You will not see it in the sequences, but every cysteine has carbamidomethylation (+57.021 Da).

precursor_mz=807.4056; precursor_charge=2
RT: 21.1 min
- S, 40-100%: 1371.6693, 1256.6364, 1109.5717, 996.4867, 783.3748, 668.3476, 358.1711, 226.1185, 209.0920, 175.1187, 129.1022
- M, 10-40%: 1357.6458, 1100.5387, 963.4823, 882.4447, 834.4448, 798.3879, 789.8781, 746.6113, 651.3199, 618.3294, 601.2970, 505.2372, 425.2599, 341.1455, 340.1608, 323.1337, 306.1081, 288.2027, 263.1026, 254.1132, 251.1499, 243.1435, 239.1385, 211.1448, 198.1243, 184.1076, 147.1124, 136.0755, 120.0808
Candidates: {"NKDFLNVDNEHIR": 0.99}
Precursor mass error: +0.5 ppm
Backbone bonds with an ion: 10 of 12
Source protein: Cullin-like protein, putative (PF3D7_0629800, C6KTD3)
Residues: 16-28
Identified fragments: y1+ = 175.1187, y2+ = 288.2027, y3+ = 425.2599, y5+ = 668.3476, y6+ = 783.3748, y7+ = 882.4447, y8+ = 996.4867, y9+ = 1109.5717, y10+ = 1256.6364, y11+ = 1371.6693, b2+ = 243.1435, b3+ = 358.1711, b4+ = 505.2372, b5+ = 618.3294, y5-NH3+ = 651.3199, b2-NH3+ = 226.1185, b3-H2O+ = 340.1608, b3-NH3+ = 341.1455, b5-NH3+ = 601.2970, precursor-H2O++ = 798.3879, internal HI = 251.1499, internal DF = 263.1026, immonium F = 120.0808

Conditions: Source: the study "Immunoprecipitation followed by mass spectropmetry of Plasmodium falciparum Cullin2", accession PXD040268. The sample was obtained from Plasmodium falciparum 3D7. Experimental condition: material: asexual blood-stage parasites (saponin-isolated); genotype: PfCullin-2-cDDHA knock-in (HA-tagged); treatment: bait PfCullin-2-HA; extract: anti-HA immunoprecipitate. Digestion was done with trypsin. Instrument = Q Exactive HF; fragmentation = HCD.